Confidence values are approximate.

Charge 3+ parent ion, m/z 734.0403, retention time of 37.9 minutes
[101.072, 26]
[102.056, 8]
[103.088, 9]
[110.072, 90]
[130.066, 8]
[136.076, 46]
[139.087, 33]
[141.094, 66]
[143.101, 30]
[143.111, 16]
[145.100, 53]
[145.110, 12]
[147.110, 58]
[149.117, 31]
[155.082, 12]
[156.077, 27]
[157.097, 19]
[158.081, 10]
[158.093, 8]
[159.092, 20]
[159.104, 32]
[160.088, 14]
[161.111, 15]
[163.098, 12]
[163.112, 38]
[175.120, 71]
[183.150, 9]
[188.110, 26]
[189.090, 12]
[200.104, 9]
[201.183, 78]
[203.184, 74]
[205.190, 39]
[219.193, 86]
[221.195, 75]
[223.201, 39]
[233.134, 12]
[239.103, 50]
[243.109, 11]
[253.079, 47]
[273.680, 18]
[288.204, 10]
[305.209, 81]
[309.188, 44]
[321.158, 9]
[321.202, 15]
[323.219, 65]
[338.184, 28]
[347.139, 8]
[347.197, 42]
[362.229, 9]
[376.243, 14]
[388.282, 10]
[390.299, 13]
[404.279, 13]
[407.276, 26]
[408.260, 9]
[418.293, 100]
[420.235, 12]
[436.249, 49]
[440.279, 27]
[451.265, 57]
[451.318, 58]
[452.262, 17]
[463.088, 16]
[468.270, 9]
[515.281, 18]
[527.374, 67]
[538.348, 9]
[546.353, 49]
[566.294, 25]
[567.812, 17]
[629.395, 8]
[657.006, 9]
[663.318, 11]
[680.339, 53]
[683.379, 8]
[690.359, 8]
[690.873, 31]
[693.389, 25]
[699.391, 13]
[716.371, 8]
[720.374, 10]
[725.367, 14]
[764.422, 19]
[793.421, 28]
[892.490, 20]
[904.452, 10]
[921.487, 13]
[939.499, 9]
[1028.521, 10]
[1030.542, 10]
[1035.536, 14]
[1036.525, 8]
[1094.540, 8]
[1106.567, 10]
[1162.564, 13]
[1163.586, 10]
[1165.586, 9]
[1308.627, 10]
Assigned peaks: 175.12 (y1 +R) | 338.18 (y2 +Y) | 451.27 (y3 +L) | 566.29 (y4 +N[Deamidated]) | 680.34 (y5 +N) | 793.42 (y6 +I) | 921.49 (y7 +Q) | 1035.54 (y8 +N) | 1106.57 (y9 +A) | 1308.63 (y11 +SD) | 418.29 (b1 +[iTRAQ8plex]-L) | 546.35 (b2 +Q) | 693.39 (b3 +M[Oxidation]) | 764.42 (b4 +A) | 892.49 (b5 +Q) | 1094.54 (b7 +SD) | 1165.59 (b8 +A) | 158.09 (y1-NH3) | 321.16 (y2-NH3) | 663.32 (y5-NH3) | 904.45 (y7-NH3) | 629.40 (b3-CH4SO) | 390.30 (a1) | 347.14 (internal QM[Oxidation]A) | 101.07 (imm(Q)) | 136.08 (imm(Y))
Call: [iTRAQ8plex]-LQM[Oxidation]AQSDANQINN[Deamidated]LYR
Match confidence: secure, 98%
PTMs: an iTRAQ 8-plex tag on the N-terminus, oxidation on M3 and deamidation on N13; Molecular formula: C85[13C]7H150N27[15N]O32S; Calculated mass: 2199.0897 Da; Error: +4.3 ppm; Cleavages seen: 14 of 15; Neutral mass: 2199.099 Da; Residues the ladder does not order: S6-D7

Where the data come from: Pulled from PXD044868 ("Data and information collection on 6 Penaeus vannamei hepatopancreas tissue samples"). The biological source of the sample is Penaeus vannamei. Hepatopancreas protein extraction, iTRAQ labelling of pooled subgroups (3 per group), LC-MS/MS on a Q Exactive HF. Conditions of this sample: material: hepatopancreas; treatment: white spot syndrome virus infection; time: 12 h post infection. The proteins were cleaved with trypsin. Acquired on Q Exactive HF.